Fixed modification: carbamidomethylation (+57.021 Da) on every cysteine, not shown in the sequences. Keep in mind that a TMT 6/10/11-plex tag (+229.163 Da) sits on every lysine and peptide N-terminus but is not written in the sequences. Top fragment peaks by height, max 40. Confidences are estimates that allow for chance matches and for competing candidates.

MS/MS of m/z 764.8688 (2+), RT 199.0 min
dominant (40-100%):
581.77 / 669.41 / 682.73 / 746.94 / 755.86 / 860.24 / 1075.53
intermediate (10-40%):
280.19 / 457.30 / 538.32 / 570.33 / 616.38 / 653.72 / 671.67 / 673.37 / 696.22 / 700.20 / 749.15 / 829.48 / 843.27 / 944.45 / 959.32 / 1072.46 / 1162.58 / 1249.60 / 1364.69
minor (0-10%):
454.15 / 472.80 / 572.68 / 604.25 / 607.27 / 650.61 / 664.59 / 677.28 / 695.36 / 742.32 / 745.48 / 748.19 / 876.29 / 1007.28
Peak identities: y2+ (280.19) | y4+ (454.15) | y6+ (700.20) | y7+ (860.24) | y8+ (959.32) | y9+ (1072.46) | b3+ (457.30) | b4+ (570.33) | b5+ (669.41) | b6+ (829.48) | b7+ (944.45) | b7++ (472.80) | b8+ (1075.53) | b9+ (1162.58) | b10+ (1249.60) | y7-NH3+ (843.27) | precursor-H2O++ (755.86)
Possible peptides: {"GAVLVCDMSSNF": "near certain, 99%"}
Modifications: only the fixed ones
Molecular formula: C62[13C]4H106N15[15N]O21S2
Cleavages seen: 8 of 11
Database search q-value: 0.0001
Species: Rattus norvegicus
Stretches of unproven order: G1-V3, N11-F12

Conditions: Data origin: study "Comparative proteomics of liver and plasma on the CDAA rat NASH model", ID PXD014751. The sample is from Rattus norvegicus. Sample conditions: strain: Han Wistar (RjHan:WI); time: 12 weeks on diet; diet: CDAA and CSAA animals mixed in one TMT plex. The peptides result from digestion with trypsin. For these measurements the instrument was Orbitrap Fusion Lumos and fragmentation was done by CID. Low-resolution MS/MS; allow 0.5 m/z on fragment masses.